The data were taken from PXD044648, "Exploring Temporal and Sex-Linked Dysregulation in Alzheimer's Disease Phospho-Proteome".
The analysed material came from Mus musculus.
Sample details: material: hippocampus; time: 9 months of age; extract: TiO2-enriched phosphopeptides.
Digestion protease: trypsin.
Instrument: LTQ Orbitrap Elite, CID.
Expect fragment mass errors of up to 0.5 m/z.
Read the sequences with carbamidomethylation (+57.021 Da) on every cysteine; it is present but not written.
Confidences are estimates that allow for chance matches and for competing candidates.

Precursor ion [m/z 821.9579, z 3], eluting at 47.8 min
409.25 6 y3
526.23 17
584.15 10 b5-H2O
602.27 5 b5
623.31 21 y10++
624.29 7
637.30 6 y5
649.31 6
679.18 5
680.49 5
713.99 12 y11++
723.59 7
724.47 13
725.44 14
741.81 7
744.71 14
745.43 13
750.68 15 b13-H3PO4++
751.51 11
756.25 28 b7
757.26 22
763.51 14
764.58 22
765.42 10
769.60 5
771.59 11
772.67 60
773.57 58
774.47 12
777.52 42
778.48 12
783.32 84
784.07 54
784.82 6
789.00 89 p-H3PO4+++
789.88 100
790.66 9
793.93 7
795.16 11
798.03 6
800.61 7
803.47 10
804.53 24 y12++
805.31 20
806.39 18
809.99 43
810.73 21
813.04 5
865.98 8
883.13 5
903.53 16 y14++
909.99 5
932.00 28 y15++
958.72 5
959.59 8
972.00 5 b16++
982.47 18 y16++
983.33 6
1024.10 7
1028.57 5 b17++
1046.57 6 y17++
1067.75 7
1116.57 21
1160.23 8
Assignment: EENQTGPTT[Phospho]T[Phospho]PS[Phospho]DTQDLDM[Oxidation]K (very weak); or EENQTGPT[Phospho]TT[Phospho]PS[Phospho]DTQDLDM[Oxidation]K (very weak); or EENQTGPT[Phospho]T[Phospho]TPS[Phospho]DTQDLDM[Oxidation]K (very weak); or EENQTGPTT[Phospho]T[Phospho]PSDT[Phospho]QDLDM[Oxidation]K (very weak)
Positional isomers that this scan does not fully resolve.
From protein: Paralemmin-1 (Palm, Q9Z0P4) | Protein positions: 354-373